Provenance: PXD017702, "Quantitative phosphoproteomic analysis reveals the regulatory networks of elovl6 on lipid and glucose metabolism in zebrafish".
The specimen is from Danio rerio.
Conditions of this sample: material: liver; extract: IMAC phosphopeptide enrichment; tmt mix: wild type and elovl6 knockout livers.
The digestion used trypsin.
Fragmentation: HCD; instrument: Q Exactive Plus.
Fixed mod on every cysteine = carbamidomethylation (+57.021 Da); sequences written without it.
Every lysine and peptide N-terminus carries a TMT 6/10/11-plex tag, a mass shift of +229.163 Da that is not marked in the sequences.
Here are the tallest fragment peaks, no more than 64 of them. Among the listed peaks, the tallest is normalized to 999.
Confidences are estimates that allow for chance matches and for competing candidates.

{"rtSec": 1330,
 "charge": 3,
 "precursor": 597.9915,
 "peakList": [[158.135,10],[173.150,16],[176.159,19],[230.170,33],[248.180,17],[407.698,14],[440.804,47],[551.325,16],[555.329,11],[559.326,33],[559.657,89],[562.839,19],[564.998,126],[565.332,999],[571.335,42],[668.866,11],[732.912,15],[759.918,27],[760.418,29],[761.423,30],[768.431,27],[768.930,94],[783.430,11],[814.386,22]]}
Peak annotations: 565.332 is precursor-H3PO4^3 | 440.804 is y3^2 | 230.170 is whole tag | 814.386 is b5-H3PO4 | 562.839 is y5^2 | 407.698 is b5-H3PO4^2
Putative peptide: S[Phospho]RDEDKFK, 0.90
Modified residues: phosphorylation on S1; Chemical formula: C67[13C]12H130N16[15N]3O25P; Monoisotopic mass: 1790.9537 Da; Precursor mass error: -0.5 ppm; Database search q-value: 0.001; Taxon: Danio rerio; Order not shown by the fragments: S1-D3, E4-D5, K6-K8